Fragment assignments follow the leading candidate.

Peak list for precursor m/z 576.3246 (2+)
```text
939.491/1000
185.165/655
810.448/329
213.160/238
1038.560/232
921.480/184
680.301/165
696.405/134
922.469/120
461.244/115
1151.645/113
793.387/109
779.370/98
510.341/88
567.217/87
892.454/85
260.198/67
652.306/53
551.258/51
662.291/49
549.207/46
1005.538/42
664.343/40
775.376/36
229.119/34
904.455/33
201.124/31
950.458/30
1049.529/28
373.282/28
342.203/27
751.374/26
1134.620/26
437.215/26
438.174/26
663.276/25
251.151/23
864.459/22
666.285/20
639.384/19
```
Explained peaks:
ion	m/z
y2 +IK	260.198
y3 +I	373.282
y4 +H	510.341
y5 +E	639.384
y6 +G	696.405
y7 +N	810.448
y8 +E	939.491
y9 +V	1038.560
b2 +LV	213.160
b3 +E	342.203
b7	779.370
b8 +I	892.454
b9 +I	1005.538
y8-H2O	921.480
y8-NH3	922.469
y8-H2O++	461.244
a2	185.165
a7	751.374
a8	864.459
precursor	1151.645
internal-VE-CO	201.124
internal-VE	229.119
internal-HI	251.151
internal-GEHI	437.215
internal-NGEH	438.174
Likeliest peptide: LVENGEHIIK - 99%
Modified residues: none; Chemical formula: C51H86N14O16; Calculated monoisotopic mass: 1150.6346 Da; Error: +0.0 ppm; Bonds covered: 9 of 9; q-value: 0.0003; Protein match: Acetyl-CoA carboxylase (ACC1, Q00955); Location: 715-724; Protein's organism: Saccharomyces cerevisiae; Neutral mass: 1150.635 Da

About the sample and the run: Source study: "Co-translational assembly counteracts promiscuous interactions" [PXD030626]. Organism(s): Saccharomyces cerevisiae. Sample details: material: affinity pull-down eluate. The protease here was trypsin. Spectra from Orbitrap Fusion Lumos. Fragment peaks have been charge-reduced to 1+ wherever their charge could be determined.